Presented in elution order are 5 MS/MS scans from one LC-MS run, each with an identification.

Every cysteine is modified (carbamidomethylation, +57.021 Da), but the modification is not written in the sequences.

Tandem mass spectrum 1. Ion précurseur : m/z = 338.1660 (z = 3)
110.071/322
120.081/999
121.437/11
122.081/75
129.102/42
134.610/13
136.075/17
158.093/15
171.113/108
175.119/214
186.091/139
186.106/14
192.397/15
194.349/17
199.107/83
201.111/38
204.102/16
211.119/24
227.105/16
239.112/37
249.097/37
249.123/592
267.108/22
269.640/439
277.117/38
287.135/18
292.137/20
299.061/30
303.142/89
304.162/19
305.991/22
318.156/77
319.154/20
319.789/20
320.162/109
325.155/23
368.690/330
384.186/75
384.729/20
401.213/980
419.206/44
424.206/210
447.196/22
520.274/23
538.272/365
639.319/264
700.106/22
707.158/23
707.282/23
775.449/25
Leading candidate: FEPTHPER
Estimated probability: 0.99
Molecular formula: C45H65N13O14; Taxon: Homo sapiens
Peak annotations: immonium H = 110.07, immonium F = 120.08, y1-NH3 = 158.09, internal PT-CO = 171.11, y1 = 175.12, internal PT = 199.11, y3^2 = 201.11, internal TH-CO = 211.12, internal EP = 227.11, internal TH = 239.11, a2 = 249.12, y4^2 = 269.64, b2 = 277.12, y2-NH3 = 287.14, y2 = 304.16, y5^2 = 320.16, y6^2 = 368.69, y3-NH3 = 384.19, y3 = 401.21, y7-H2O^2 = 424.21, y4 = 538.27, y5 = 639.32

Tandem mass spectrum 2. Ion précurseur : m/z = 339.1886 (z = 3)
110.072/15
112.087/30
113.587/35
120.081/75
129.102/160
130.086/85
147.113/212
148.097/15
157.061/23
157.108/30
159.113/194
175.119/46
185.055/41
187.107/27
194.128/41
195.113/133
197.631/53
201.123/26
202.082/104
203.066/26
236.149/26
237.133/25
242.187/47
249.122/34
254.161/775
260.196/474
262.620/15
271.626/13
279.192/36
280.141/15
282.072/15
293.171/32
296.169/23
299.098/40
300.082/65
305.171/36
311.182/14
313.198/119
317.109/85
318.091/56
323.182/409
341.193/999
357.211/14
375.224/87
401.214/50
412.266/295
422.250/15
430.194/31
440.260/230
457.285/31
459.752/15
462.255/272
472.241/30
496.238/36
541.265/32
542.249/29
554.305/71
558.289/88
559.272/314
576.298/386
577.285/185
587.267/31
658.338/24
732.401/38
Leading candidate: RPSVNSDLK
Estimated probability: 0.99
Molecular formula: C42H74N14O15; Taxon: Homo sapiens
Peak annotations: immonium R-NH3 = 112.09, y1-H2O = 129.10, y1-NH3 = 130.09, y1 = 147.11, internal SV-CO = 159.11, internal SD-H2O = 185.06, internal SV = 187.11, internal NS = 202.08, internal SD = 203.07, b2-H2O = 236.15, b2-NH3 = 237.13, y2-H2O = 242.19, b2 = 254.16, y2 = 260.20, y5-NH3^2 = 280.14, internal NSD-H2O = 299.10, a3 = 313.20, internal NSD = 317.11, b3-H2O = 323.18, b3 = 341.19, y3-H2O = 357.21, y3 = 375.22, a4 = 412.27, b4-H2O = 422.25, internal NSDL = 430.19, b4 = 440.26, y4 = 462.26, b5 = 554.31, y5-H2O = 558.29, y5-NH3 = 559.27, y5 = 576.30, y6-NH3 = 658.34

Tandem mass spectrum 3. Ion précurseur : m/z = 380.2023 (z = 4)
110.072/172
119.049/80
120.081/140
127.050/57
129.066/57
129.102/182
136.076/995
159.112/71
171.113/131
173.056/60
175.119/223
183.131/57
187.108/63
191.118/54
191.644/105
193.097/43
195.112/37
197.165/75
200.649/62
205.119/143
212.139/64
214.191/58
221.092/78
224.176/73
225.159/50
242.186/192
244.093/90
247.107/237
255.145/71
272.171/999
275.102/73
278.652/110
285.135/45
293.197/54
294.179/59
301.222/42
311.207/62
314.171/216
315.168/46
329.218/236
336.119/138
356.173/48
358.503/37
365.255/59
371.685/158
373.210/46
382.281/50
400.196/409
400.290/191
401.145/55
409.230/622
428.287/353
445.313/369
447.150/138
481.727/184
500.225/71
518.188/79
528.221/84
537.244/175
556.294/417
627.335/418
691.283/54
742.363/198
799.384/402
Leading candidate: KISVQYGDAFHPR
Estimated probability: 0.99
Molecular formula: C69H104N20O19; Taxon: Homo sapiens
Peak annotations: immonium H = 110.07, immonium F = 120.08, immonium Y = 136.08, internal SV-CO = 159.11, internal GD = 173.06, y1 = 175.12, internal SV = 187.11, internal YG-CO = 193.10, y3^2 = 205.12, a2 = 214.19, internal YG = 221.09, b2-H2O = 224.18, b2-NH3 = 225.16, b2 = 242.19, internal GDA = 244.09, y2-NH3 = 255.15, y2 = 272.17, y4^2 = 278.65, internal FH = 285.14, a3 = 301.22, b3-H2O = 311.21, y5^2 = 314.17, internal SVQ = 315.17, b3 = 329.22, internal YGD = 336.12, internal AFH = 356.17, y6^2 = 371.69, y7^2 = 400.20, a4 = 400.29, y3 = 409.23, b4 = 428.29, y8^2 = 481.73, y9-NH3^2 = 537.24, y4 = 556.29, y5 = 627.34, y6 = 742.36, y7 = 799.38

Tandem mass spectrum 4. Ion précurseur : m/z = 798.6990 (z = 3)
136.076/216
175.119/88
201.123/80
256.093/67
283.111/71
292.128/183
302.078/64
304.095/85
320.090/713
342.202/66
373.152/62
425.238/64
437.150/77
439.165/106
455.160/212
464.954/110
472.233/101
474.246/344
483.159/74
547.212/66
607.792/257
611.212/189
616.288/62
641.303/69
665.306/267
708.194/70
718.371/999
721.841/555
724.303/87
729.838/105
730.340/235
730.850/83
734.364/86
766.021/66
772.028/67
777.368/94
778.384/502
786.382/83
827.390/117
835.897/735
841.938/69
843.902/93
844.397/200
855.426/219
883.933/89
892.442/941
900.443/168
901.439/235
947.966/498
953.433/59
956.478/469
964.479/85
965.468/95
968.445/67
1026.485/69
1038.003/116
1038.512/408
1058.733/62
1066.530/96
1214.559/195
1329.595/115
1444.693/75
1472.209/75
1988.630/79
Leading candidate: GDM[Oxidation]YQLDILDTSGNHPFPAMR
Estimated probability: 0.99
Molecular formula: C103H156N28O34S2; Taxon: Homo sapiens
Peak annotations: immonium Y = 136.08, y1 = 175.12, b3-CH4SO = 256.09, internal YQ = 292.13, b3-H2O = 302.08, b3 = 320.09, internal LDI = 342.20, internal M[Oxidation]YQ = 439.17, a4 = 455.16, y4 = 474.25, b4 = 483.16, b5-CH4SO = 547.21, y11^2 = 607.79, b5 = 611.21, y12^2 = 665.31, y6 = 718.37, y13^2 = 721.84, b6 = 724.30, parent-CH4SO^3 = 777.37, y14^2 = 778.38, y15-NH3^2 = 827.39, y15^2 = 835.90, y7 = 855.43, y16-NH3^2 = 883.93, y16^2 = 892.44, y17-NH3^2 = 947.97, y17^2 = 956.48, y9 = 1026.49, y18^2 = 1038.00, y11 = 1214.56, y12 = 1329.60

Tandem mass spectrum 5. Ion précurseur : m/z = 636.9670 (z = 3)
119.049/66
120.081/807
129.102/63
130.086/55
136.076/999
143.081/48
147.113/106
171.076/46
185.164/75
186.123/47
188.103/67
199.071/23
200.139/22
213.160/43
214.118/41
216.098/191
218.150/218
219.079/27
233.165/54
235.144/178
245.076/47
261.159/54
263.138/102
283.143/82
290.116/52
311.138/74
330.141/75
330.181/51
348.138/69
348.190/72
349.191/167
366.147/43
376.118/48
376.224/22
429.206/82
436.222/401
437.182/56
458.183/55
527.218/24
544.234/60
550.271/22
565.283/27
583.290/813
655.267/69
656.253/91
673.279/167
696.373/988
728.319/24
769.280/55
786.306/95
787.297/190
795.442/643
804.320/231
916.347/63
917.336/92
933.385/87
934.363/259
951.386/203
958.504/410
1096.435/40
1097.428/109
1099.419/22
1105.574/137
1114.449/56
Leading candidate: NTNVDEMFYVLFSMAK
Estimated probability: 0.99
Molecular formula: C86H129N19O26S2; Taxon: Homo sapiens
Peak annotations: immonium F = 120.08, y1-H2O = 129.10, y1-NH3 = 130.09, immonium Y = 136.08, y1 = 147.11, internal VL-CO = 185.16, internal NV-CO = 186.12, a2 = 188.10, b2-NH3 = 199.07, y2-H2O = 200.14, internal VL = 213.16, internal NV = 214.12, b2 = 216.10, y2 = 218.15, internal SM = 219.08, internal LF-CO = 233.17, internal YV-CO = 235.14, internal DE = 245.08, internal LF = 261.16, internal YV = 263.14, y5-H2O^2 = 283.14, internal SMA = 290.12, internal FY = 311.14, b3 = 330.14, internal LFS-H2O = 330.18, internal FSM-H2O = 348.14, internal LFS = 348.19, y3 = 349.19, internal FSM = 366.15, internal DEM = 376.12, internal YVL = 376.22, b4 = 429.21, y4 = 436.22, internal FSMA = 437.18, b5 = 544.23, y5-H2O = 565.28, y5 = 583.29, b6-H2O = 655.27, b6-NH3 = 656.25, b6 = 673.28, y6 = 696.37, b7-H2O = 786.31, b7-NH3 = 787.30, y7 = 795.44, b7 = 804.32, b8-NH3 = 934.36, b8 = 951.39, y8 = 958.50, b9-H2O = 1096.44, b9-NH3 = 1097.43, y9 = 1105.57, b9 = 1114.45

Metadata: The origin of the sample is Homo sapiens. Digestion of the proteins employed trypsin. Fragmentation type: HCD.